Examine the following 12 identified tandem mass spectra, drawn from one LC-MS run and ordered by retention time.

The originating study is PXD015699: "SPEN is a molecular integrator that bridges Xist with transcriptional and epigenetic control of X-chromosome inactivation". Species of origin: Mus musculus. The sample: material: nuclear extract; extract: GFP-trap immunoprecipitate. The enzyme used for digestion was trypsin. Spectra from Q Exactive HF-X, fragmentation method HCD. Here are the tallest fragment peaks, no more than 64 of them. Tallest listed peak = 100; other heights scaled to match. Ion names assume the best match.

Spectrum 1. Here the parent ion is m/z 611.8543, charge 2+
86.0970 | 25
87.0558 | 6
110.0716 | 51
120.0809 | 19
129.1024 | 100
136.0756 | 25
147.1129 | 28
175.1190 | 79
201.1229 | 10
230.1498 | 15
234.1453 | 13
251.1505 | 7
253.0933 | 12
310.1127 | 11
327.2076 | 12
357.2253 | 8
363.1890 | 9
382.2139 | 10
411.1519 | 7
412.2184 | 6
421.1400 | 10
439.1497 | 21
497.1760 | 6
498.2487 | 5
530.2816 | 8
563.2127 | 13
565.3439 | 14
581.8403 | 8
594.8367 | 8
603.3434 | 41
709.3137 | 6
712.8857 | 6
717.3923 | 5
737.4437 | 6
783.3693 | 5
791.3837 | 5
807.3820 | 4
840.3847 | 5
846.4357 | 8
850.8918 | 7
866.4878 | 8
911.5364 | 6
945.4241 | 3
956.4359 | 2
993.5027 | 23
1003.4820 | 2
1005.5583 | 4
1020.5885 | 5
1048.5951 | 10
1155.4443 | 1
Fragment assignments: immonium L/I at 86.10, immonium N at 87.06, immonium H at 110.07, y1 at 175.12, b2 at 201.12, b3 at 357.23, parent-17^2 at 603.34, y6 at 737.44, y7 at 866.49, b8 at 911.54, y8-17 at 1005.56, b9 at 1048.60
Proposed sequence: SLREIVVNHR, probability 99%
Explained intensity: 36%
Neutral mass: 1221.694 Da

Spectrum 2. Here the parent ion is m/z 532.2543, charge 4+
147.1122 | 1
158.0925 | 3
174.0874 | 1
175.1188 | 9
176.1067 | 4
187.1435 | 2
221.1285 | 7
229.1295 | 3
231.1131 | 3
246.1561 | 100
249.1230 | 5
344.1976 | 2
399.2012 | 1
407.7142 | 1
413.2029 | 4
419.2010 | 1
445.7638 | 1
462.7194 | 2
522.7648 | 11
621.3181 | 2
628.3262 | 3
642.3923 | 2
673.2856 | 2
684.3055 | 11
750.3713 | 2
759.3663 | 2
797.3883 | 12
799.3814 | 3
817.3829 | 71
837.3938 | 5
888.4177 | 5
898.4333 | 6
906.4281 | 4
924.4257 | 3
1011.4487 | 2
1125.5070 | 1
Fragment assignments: y1 at 147.11, y8^2 at 419.20, y9^2 at 462.72, y6 at 621.32, b6 at 628.33, y13^2 at 684.31, y7 at 750.37, b7 at 759.37, y8 at 837.39, b8 at 888.42, y9-18 at 906.43, y9 at 924.43, y10 at 1011.45, y11 at 1125.51
Proposed sequence: SKPLSDMELNSSSEDSKGSK, probability 90%
Explained intensity: 14%
Neutral mass: 2124.988 Da

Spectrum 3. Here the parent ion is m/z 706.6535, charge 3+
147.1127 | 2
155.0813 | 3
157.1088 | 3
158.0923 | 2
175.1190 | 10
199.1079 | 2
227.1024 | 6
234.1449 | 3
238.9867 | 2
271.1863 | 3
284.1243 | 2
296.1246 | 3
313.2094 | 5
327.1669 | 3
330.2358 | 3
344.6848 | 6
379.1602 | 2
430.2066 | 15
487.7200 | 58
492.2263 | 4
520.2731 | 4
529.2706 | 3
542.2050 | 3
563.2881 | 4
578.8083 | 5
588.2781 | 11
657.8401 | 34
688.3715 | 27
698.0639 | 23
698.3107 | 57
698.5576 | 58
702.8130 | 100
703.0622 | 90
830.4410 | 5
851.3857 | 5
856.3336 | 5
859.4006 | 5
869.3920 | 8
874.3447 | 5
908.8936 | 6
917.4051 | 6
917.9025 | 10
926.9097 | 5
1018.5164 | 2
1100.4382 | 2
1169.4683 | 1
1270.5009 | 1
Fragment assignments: y1 at 147.11, b2 at 155.08, b3 at 284.12, y7^2 at 344.68, y5 at 520.27, b5 at 542.21, y9 at 830.44, b9-18 at 856.33, b9 at 874.34, y11 at 1018.52, b11 at 1100.44, b12-18 at 1169.47, b13-18 at 1270.50
Proposed sequence: GPEEESTGSPESTAAPASASQK, probability 90%
Explained intensity: 6%
Neutral mass: 2116.939 Da

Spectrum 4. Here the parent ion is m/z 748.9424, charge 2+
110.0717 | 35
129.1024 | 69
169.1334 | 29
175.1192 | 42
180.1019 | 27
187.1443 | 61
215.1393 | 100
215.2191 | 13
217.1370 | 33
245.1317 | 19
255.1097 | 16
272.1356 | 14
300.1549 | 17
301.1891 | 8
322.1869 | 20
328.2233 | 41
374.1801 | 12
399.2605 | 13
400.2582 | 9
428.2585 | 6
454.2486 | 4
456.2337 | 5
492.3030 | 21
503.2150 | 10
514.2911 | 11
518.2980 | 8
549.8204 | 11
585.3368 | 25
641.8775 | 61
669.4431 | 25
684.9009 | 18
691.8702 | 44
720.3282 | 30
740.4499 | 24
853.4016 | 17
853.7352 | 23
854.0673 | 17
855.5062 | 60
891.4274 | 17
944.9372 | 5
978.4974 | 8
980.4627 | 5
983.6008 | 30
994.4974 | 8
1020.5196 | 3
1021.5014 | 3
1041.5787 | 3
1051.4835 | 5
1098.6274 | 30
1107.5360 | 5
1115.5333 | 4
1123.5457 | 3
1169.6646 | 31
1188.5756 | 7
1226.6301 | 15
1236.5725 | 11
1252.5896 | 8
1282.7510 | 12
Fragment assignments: y1-18 at 129.10, a2 at 187.14, b2 at 215.14, internal-LAD at 300.15, y3 at 301.19, b3 at 328.22, b4 at 399.26, y4 at 400.26, y8^2 at 428.26, y9^2 at 492.30, b5 at 514.29, y10^2 at 549.82, y11^2 at 585.34, y12^2 at 641.88, y6 at 669.44, y8 at 855.51, y9 at 983.60, y10 at 1098.63, y11 at 1169.66, y12 at 1282.75
Proposed sequence: TLLADKGEIRVGPK, probability 99%
Explained intensity: 53%
Neutral mass: 1495.870 Da

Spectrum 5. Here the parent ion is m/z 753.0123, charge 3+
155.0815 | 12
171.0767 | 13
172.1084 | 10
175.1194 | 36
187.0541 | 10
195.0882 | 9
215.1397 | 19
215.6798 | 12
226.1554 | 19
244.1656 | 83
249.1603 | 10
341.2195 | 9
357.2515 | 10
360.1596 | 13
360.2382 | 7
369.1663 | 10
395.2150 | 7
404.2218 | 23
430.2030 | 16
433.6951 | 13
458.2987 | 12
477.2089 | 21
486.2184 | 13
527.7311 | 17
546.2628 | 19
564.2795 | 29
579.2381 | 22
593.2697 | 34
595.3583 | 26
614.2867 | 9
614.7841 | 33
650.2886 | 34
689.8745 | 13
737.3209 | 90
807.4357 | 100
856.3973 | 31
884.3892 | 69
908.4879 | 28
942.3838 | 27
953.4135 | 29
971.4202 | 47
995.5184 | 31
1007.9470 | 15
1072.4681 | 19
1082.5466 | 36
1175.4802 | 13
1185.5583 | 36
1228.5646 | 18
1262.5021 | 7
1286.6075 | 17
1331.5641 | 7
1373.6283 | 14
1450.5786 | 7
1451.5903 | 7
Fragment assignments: internal-TL at 215.14, y2-18 at 226.16, y2 at 244.17, y3 at 357.25, b7-18^2 at 360.16, b7^2 at 369.17, y7-18^2 at 395.22, y7^2 at 404.22, b4 at 430.20, b8-18^2 at 433.70, y4 at 458.30, b9-18^2 at 477.21, b9^2 at 486.22, b10-18^2 at 527.73, internal-PDHTL at 564.28, b11-18^2 at 579.24, b5 at 593.27, y5 at 595.36, b6 at 650.29, b7 at 737.32, y7 at 807.44, a8 at 856.40, b8 at 884.39, y8 at 908.49, b18-17^2 at 942.38, b9-18 at 953.41, b9 at 971.42, y9 at 995.52, b10 at 1072.47, y10 at 1082.55, b11 at 1175.48, y11 at 1185.56, b12 at 1262.50, y12 at 1286.61, y13 at 1373.63, b14 at 1450.58, b14 isotope at 1451.59
Proposed sequence: RDSAYGSFSTCSSTPDHTLPK, probability 99%
Explained intensity: 81%
Neutral mass: 2256.015 Da

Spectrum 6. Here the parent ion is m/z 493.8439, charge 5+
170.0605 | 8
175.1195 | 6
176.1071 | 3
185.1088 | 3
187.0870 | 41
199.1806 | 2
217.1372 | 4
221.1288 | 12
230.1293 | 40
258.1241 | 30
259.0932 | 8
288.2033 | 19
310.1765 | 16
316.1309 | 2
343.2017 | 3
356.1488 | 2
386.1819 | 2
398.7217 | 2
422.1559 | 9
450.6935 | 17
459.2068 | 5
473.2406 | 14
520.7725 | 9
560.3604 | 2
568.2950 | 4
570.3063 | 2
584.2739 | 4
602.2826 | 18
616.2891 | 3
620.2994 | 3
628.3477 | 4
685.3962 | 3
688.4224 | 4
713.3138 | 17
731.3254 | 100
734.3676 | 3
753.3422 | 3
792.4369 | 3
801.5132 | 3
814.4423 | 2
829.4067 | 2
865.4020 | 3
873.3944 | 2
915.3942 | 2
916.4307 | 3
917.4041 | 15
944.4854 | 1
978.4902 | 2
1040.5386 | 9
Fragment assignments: y1 at 175.12, y2 at 288.20, y6^2 at 343.20, y7-18^2 at 398.72, y9^2 at 520.77, y10^2 at 570.31, y6 at 685.40, y7 at 814.44, y9 at 1040.54
Proposed sequence: SAFTMHVEAGHSAVPEEGPKDLR, probability 90%
Explained intensity: 12%
Neutral mass: 2464.183 Da
Likely interfering peptide: AWEEYYK [z=2] - b2 at 258.12, y2 at 310.18, y3 at 473.24, y4 at 602.28, y5 at 731.33, y6 at 917.40

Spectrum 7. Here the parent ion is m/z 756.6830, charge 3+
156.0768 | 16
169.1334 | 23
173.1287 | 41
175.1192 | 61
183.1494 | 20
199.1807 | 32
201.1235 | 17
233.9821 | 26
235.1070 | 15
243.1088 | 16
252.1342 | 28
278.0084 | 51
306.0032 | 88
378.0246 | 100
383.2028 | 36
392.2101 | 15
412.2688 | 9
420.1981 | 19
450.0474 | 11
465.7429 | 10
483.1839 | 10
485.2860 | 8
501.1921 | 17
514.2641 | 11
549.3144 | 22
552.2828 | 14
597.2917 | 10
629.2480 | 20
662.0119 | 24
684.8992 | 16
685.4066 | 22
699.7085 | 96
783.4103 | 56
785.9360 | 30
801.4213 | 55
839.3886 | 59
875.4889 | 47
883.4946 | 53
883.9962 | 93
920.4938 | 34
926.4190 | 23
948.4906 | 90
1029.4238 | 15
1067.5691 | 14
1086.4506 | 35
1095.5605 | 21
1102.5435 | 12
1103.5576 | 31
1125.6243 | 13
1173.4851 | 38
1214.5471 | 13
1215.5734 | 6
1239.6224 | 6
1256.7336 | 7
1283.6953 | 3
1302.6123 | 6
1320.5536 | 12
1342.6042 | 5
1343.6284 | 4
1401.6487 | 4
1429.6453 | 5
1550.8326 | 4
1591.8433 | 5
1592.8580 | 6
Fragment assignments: y1 at 156.08, y2 at 243.11, b8-18^2 at 392.21, b4 at 412.27, y7^2 at 420.20, b9-18^2 at 465.74, y4-18 at 483.18, y4 at 501.19, internal-PIQEE at 597.29, y5 at 629.25, b8-18 at 783.41, b8 at 801.42, y7 at 839.39, a9 at 920.49, y8 at 926.42, b9 at 948.49, y9 at 1029.42, a10 at 1067.57, y10 at 1086.45, b10 at 1095.56, y11 at 1173.49, b12 at 1239.62, y12 at 1320.55, a14 at 1401.65, b14 at 1429.65
Proposed sequence: RALASNTSFFSGCSPIQEESH, probability 99%
Explained intensity: 36%
Neutral mass: 2267.027 Da

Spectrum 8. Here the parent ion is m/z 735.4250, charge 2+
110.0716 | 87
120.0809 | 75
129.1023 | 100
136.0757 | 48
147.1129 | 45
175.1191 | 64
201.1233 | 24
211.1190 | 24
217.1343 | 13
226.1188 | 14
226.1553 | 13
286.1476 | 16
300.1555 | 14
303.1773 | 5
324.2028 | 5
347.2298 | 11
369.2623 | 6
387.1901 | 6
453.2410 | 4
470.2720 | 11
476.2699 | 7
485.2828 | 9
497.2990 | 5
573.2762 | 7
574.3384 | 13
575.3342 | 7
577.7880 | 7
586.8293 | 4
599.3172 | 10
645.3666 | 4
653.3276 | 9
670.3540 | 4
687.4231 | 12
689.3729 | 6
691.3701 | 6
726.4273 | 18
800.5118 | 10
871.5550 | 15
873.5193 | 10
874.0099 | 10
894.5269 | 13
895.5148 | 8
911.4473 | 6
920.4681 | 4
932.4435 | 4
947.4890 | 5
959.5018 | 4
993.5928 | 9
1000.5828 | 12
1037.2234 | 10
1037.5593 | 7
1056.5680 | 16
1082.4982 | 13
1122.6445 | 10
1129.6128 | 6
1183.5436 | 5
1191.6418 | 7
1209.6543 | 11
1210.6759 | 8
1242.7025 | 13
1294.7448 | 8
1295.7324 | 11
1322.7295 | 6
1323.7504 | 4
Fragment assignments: y1 at 175.12, b2-17 at 211.12, y3-17 at 286.15, y3 at 303.18, b3-17 at 324.20, b4-17 at 453.24, b4 at 470.27, y6 at 574.34, b11-18^2 at 575.33, b5 at 599.32, b6-17 at 653.33, b6 at 670.35, y7 at 687.42, parent-18^2 at 726.43, y8 at 800.51, y10 at 1000.58, b10-17 at 1037.56, y11 at 1129.61, y12 at 1242.70, b13 at 1295.73
Proposed sequence: ARLEEAILGTIGAR, probability 99%
Explained intensity: 27%
Neutral mass: 1468.835 Da

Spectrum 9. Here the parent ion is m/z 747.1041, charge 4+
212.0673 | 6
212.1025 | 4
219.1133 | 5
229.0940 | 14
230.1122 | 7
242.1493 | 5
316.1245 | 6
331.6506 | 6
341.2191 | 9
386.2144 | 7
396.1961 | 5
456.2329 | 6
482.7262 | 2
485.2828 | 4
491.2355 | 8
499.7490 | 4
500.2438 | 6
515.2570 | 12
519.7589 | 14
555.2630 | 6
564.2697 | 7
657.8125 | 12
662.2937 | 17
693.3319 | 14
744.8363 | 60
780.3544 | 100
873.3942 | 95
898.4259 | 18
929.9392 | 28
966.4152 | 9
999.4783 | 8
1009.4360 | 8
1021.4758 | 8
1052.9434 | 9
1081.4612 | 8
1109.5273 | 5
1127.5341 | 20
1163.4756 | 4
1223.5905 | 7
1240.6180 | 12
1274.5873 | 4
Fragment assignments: b2-17 at 212.07, internal-TQ-18 at 212.10, internal-AF at 219.11, b2 at 229.09, internal-TQ at 230.11, internal-QL at 242.15, b3 at 316.12, y4 at 456.23, b9-18^2 at 491.24, b9^2 at 500.24, y9^2 at 519.76, b10-18^2 at 555.26, b10^2 at 564.27, y11^2 at 657.81, y12^2 at 693.33, y13^2 at 744.84, y14^2 at 780.35, y15^2 at 873.39, b8 at 898.43, y16^2 at 929.94, b9 at 999.48, y9-17 at 1021.48, b10-18 at 1109.53, b10 at 1127.53, b11-17 at 1223.59, b11 at 1240.62
Proposed sequence: NNSPKDLETQLWACAFEPAREEGHSR, probability 90%
Explained intensity: 82%
Neutral mass: 2984.387 Da

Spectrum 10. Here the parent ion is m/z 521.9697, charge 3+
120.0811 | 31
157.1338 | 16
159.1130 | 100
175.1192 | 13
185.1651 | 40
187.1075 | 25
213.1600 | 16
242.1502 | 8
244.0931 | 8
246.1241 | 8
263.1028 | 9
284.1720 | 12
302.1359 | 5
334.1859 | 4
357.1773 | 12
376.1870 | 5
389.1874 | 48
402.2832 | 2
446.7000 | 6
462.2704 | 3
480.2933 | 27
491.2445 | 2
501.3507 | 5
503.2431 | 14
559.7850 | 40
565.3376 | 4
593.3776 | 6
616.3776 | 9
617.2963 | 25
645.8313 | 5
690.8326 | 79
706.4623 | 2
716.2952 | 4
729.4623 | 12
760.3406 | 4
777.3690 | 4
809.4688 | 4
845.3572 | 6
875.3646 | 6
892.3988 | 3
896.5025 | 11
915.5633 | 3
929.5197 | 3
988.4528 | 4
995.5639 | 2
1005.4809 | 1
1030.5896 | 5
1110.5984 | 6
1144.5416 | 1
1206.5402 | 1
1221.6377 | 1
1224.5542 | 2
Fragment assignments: a2 at 185.17, b2 at 213.16, y2 at 284.17, y4 at 480.29, y5 at 593.38, y6 at 706.46, y7 at 809.47, y8 at 896.50, y9 at 995.56, y10 at 1110.60, y11-17 at 1221.64
Proposed sequence: VIIQDVSCLLPVHK, probability 99%
Explained intensity: 19%
Neutral mass: 1562.887 Da
Likely interfering peptide: GHYTEGAELVDSVLDVVRK [z=4] - y3 at 402.28, y4 at 501.35, y5 at 616.38, y6 at 729.46, y8 at 915.56, y9 at 1030.59

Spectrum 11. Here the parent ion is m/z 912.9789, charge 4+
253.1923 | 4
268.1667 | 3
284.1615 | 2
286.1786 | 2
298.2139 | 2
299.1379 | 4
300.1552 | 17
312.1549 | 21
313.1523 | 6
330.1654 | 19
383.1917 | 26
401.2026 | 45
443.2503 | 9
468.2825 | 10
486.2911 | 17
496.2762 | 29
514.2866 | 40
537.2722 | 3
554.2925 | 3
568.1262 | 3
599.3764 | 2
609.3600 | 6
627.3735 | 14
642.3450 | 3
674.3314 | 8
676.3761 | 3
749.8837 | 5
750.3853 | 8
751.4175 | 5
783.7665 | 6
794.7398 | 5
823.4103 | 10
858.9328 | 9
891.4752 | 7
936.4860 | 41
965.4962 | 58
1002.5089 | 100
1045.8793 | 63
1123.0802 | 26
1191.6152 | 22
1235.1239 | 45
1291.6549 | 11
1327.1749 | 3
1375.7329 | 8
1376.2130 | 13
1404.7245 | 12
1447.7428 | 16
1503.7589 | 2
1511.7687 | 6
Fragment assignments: b3 at 300.16, internal-LDT-18 at 312.15, internal-SGPA at 313.15, internal-LDT at 330.17, b4-18 at 383.19, b4 at 401.20, internal-LDTL at 443.25, a5 at 486.29, b5-18 at 496.28, b5 at 514.29, a6 at 599.38, b6-18 at 609.36, b6 at 627.37, y12^2 at 674.33, y22^3 at 794.74, y15^2 at 823.41, y16^2 at 858.93, y27^3 at 936.49, y28^3 at 965.50, y30^3 at 1045.88, y21^2 at 1123.08, y22^2 at 1191.62, y23^2 at 1235.12, y24^2 at 1291.65, y25^2 at 1327.17, y26^2 at 1375.73, b14 at 1404.72, y28^2 at 1447.74, y29^2 at 1511.77
Proposed sequence: ALDTLIQSGPALSHLVSQTAAQVGRPQAPMGSYQR, probability 90%
Explained intensity: 76%
Neutral mass: 3647.886 Da

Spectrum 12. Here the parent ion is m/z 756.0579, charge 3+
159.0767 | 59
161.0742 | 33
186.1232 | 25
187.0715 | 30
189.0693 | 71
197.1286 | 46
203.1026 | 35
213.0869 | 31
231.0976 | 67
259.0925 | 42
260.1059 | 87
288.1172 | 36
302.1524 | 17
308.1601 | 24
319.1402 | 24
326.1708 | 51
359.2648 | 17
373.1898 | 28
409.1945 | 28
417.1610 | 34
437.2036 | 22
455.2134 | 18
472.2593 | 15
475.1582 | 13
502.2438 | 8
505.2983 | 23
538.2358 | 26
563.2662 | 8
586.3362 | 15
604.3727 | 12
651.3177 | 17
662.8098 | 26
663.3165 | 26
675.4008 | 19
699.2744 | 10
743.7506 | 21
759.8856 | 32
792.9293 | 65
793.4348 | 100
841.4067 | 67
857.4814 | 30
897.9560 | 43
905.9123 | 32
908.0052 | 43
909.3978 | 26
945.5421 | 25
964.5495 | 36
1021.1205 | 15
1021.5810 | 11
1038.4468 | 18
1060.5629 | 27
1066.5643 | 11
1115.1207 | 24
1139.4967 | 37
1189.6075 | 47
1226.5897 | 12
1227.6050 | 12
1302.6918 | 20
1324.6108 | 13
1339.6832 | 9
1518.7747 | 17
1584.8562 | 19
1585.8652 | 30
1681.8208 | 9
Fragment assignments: a2 at 161.07, b2 at 189.07, b3 at 260.11, b4 at 373.19, b5 at 472.26, y4 at 505.30, y5 at 604.37, y6 at 675.40, y14^2 at 759.89, y8-17 at 857.48, y16^2 at 897.96, y9 at 945.54, y10 at 1060.56, y11 at 1189.61, y12 at 1302.69, y14 at 1518.77, y15 at 1681.82
Proposed sequence: GMALVLYSEIEDAQAAVKETK, probability 99%
Explained intensity: 28%
Neutral mass: 2265.152 Da